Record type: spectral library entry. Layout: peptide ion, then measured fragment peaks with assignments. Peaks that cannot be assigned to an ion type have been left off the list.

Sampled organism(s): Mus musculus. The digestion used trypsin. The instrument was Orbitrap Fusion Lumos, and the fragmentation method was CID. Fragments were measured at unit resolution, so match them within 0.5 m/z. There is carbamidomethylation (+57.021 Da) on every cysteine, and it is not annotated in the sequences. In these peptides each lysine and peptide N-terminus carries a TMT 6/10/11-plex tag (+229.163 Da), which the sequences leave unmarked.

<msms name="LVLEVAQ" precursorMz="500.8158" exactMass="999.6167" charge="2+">
<mz_array>147.07 218.05 317.06 343.15 414.21 442.22 492.02 555.43 684.34 783.61 854.64</mz_array>
<intensity_array>84 128 52 42 242 84 464 52 133 544 999</intensity_array>
<assignment>"y1" "y2" "y3" "b1" "a2" "b2" "precursor-H2O^2+" "b3" "b4" "b5" "b6"</assignment>
</msms>
Conf.: 0.98

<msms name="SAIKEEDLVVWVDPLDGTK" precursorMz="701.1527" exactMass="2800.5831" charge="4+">
<mz_array>376.20 430.43 473.17 477.17 534.20 631.29 649.23 650.33 673.12 722.61 772.16 841.45 859.33 860.23 865.18 914.76 972.31 974.46 975.34 1077.09</mz_array>
<intensity_array>113 181 46 55 183 96 130 40 106 329 751 82 69 28 227 494 999 47 31 22</intensity_array>
<assignment>"y1" "y6^2+" "a3" "y2" "y3" "y4-H2O" "y4" "y4 iso1" "b8^2+" "b9^2+" "b10^2+" "b4-NH3 or y6-H2O" "y6" "y6 iso1" "b11^2+" "b12^2+" "y15^2+ or b13^2+" "y7" "y7 iso1" "b15^2+"</assignment>
</msms>
Conf.: 0.99

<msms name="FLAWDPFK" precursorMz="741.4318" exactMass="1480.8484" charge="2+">
<mz_array>349.16 376.17 377.17 490.24 533.40 561.35 602.30 620.42 717.33 719.45 732.57 747.34 862.46 921.46 992.53</mz_array>
<intensity_array>17 65 73 93 20 152 16 999 14 31 43 19 917 78 74</intensity_array>
<assignment>"a1" "y1" "b1" "b2" "a3" "b3" "y3-H2O" "y3" "y4-H2O" "a4" "precursor-H2O^2+" "b4" "b5" "y5" "y6"</assignment>
</msms>
Conf.: 0.99

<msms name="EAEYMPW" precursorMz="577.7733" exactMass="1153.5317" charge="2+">
<mz_array>302.05 433.11 568.76 722.28 853.42</mz_array>
<intensity_array>618 30 46 38 999</intensity_array>
<assignment>"y2" "y3" "precursor-H2O^2+" "b4" "b5"</assignment>
</msms>
Conf.: 0.98

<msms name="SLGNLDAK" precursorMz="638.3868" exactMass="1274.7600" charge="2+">
<mz_array>317.10 376.14 377.11 447.25 487.13 488.29 562.18 601.23 629.25 675.36 714.48 789.33 812.31 828.54 829.46 846.64 900.38 959.55</mz_array>
<intensity_array>89 86 28 992 66 22 107 109 248 32 82 49 22 24 999 189 96 113</intensity_array>
<assignment>"b1" "y1" "y1 iso1" "y2" "b3" "b3 iso1" "y3" "b4" "precursor-H2O^2+" "y4" "b5" "y5" "b6-NH3" "y6-H2O" "b6" "y6" "b7" "y7"</assignment>
</msms>
Conf.: 0.99